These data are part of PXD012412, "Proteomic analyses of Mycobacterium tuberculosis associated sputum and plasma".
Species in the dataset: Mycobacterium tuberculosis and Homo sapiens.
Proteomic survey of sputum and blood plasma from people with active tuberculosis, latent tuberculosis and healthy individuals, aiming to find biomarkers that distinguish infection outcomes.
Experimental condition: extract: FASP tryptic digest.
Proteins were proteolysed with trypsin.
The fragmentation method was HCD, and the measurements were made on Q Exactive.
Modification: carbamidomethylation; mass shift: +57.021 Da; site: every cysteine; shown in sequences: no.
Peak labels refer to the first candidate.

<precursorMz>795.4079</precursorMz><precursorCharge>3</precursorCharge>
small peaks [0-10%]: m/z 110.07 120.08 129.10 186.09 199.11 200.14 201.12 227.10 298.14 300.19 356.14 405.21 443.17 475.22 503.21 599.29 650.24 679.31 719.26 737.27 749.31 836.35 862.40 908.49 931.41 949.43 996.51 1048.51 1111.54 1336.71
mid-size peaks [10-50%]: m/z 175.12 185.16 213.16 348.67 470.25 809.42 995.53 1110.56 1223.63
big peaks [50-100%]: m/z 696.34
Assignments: y1 at 175.12; y4 at 470.25; y5 at 599.29; y6 at 696.34; y6^2+ at 348.67; y7 at 809.42; y7^2+ at 405.21; y8 at 908.49; y9 at 995.53; y10 at 1110.56; y11 at 1223.63; y12 at 1336.71; b2 at 213.16; b3 at 300.19; b8 at 949.43; b9 at 1048.51; y6-NH3 at 679.31; b8-H2O at 931.41; a2 at 185.16; internal PE-CO at 199.11; internal LS at 201.12; internal PE at 227.10; internal PEE at 356.14; internal SPEE at 443.17; internal PEEF at 503.21; internal PEEFM[Oxidation] at 650.24; imm(H) at 110.07; imm(F) at 120.08
Best hit: VLSPEEFM[Oxidation]VLLDSVLPESAHR (0.98)
PTMs: oxidation on M8
Calculated monoisotopic mass: 2383.2093 Da
Error: -3.1 ppm
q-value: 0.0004
From protein: BPI fold-containing family B member 1 (BPIFB1, Q8TDL5)
Location: 296-316
Taxon: Homo sapiens
Precursor neutral mass: 2383.202 Da
Peptide ends: one end was not made by the enzyme